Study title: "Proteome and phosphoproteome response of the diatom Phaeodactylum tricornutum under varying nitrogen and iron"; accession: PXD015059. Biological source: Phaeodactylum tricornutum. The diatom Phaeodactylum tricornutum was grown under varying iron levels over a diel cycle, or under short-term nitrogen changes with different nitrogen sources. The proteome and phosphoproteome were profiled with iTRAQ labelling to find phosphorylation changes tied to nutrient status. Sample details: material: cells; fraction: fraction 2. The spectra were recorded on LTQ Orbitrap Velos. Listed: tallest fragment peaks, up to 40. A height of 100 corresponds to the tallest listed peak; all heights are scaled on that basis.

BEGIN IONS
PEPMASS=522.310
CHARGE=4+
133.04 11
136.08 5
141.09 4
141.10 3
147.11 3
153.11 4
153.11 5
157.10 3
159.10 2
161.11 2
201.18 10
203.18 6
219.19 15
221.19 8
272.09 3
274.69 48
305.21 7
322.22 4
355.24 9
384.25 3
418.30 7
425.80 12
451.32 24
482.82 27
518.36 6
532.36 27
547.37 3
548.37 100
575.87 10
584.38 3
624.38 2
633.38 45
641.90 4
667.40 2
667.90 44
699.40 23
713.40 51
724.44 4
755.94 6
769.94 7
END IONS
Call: [+304.2054]-IK[+304.2054]NVSDC[+57.0215]LPK[+304.2054] - almost certain, 99%
Chemical formula: C71[13C]21H160N23[15N]3O25S
Monoisotopic mass: 2085.2384 Da
Matched intensity: 67%
Bond coverage: 9 of 9
Residues whose order the peaks leave open: none
Annotated peaks: 133.04 (imm(C(cam))), 274.69 (y2^2+), 305.21 (cleaved tag), 418.30 (b1), 425.80 (b2^2+), 451.32 (y1), 482.82 (b3^2+), 532.36 (b4^2+), 548.37 (y2), 575.87 (b5^2+), 624.38 (b6-H2O^2+), 633.38 (b6^2+), 713.40 (b7^2+), 769.94 (b8^2+)